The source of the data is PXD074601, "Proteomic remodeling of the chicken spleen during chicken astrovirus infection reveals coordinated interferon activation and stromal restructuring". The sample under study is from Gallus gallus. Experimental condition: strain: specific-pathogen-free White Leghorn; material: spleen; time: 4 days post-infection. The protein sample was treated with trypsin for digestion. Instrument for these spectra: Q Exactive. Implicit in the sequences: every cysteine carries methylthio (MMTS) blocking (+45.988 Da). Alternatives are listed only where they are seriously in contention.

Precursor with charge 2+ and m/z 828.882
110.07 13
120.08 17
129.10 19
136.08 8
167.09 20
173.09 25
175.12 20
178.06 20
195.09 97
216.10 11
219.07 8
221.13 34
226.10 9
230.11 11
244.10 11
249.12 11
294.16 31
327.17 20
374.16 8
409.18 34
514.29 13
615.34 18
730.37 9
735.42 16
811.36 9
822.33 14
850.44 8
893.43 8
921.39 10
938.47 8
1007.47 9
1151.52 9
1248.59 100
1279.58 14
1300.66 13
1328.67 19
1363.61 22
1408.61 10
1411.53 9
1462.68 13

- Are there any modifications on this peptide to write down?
  None to report.

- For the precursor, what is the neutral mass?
  (m/z − 1.00728) × 2 = 1655.749 Da.

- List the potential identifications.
  TFEGNTNYDTPELR, 99%

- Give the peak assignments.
  120.08 -> imm F, 136.08 -> imm Y, 175.12 -> y1, 221.13 -> a2, 249.12 -> b2, 514.29 -> y4, 615.34 -> y5, 730.37 -> y6, 893.43 -> y7, 1007.47 -> y8, 1279.58 -> y11, 1408.61 -> y12
Apparently also in the isolation window: GHVDPGEDDLQTAFR (2+), giving 195.09 -> b2, 409.18 -> b4, 735.42 -> y6, 850.44 -> y7, 1151.52 -> y10, 1248.59 -> y11, 1363.61 -> y12, 1462.68 -> y13